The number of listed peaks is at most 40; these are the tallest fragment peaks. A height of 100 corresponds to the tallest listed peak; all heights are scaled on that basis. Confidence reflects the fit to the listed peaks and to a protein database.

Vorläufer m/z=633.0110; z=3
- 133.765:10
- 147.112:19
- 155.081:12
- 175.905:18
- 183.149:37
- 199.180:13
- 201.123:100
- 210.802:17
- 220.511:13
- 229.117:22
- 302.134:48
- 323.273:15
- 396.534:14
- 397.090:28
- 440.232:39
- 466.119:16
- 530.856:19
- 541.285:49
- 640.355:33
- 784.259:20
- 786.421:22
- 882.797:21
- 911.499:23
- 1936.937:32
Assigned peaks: y4 (440.232), y5 +T (541.285), y6 +V (640.355), y9 +SAL (911.499), y15^2 (786.421), b2 +DL (229.117), a2 (201.123), int. TEA (302.134)
First choice: DLPITEAVFSALVTGHAR
Posterior probability: 90%
PTMs: none | Chemical formula: C85H137N23O26 | Calculated monoisotopic mass: 1896.0105 Da | Precursor error: +0.3 ppm | Intensity explained: 52% | Bonds covered: 6 of 17 | Species: Mus musculus | Neutral mass: 1896.011 Da | Order not shown by the fragments: D1-L2, I4-F9, S10-L12, G15-R18

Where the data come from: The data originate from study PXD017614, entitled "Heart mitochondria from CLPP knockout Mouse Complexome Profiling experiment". Species: Mus musculus. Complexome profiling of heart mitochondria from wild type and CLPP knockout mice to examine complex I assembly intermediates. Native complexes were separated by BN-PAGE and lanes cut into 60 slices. Experimental condition: material: heart mitochondria; extract: digitonin, BN-PAGE gel slices. Protease used: trypsin. For these measurements the instrument was Q Exactive. Fragments with a clear isotope pattern were recalculated as singly charged ions.